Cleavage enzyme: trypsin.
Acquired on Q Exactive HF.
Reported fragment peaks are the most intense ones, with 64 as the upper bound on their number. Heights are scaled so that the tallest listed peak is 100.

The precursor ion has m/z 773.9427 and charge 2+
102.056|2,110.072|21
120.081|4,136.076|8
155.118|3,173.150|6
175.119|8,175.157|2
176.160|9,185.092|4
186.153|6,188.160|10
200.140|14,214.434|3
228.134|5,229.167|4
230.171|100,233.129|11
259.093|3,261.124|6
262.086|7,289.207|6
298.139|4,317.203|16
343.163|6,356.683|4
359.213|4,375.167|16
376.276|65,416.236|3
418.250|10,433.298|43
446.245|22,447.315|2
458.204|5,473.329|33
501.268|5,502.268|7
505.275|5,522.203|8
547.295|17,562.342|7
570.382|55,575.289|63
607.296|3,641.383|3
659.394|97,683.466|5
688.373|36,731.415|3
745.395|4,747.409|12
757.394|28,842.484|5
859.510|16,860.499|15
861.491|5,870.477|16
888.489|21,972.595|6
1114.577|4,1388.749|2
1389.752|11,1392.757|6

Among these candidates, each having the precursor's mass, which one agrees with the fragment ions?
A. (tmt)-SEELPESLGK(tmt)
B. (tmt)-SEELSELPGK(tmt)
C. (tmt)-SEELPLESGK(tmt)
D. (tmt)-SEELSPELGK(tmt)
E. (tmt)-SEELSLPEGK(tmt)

Choice E ((tmt)-SEELSLPEGK(tmt)). b and y ions matched to peaks: 9 for A, 9 for B, 9 for C, 9 for D and 12 for E.

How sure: near certain
Peak labels: 376.28 y1 +K(tmt), 433.30 y2 +G, 562.34 y3 +E, 659.39 y4 +P, 859.51 y6 +SL, 972.60 y7 +L, 317.20 b1 +(tmt)-S, 446.25 b2 +E, 575.29 b3 +E, 688.37 b4 +L, 888.49 b6 +SL, 1114.58 b8 +PE, 641.38 y4-H2O, 842.48 y6-NH3, 757.39 b5-H2O, 870.48 b6-H2O, 289.21 a1, 418.25 a2, 547.30 a3, 860.50 a6, 259.09 internal EE, 102.06 imm(E), 230.17 tag ion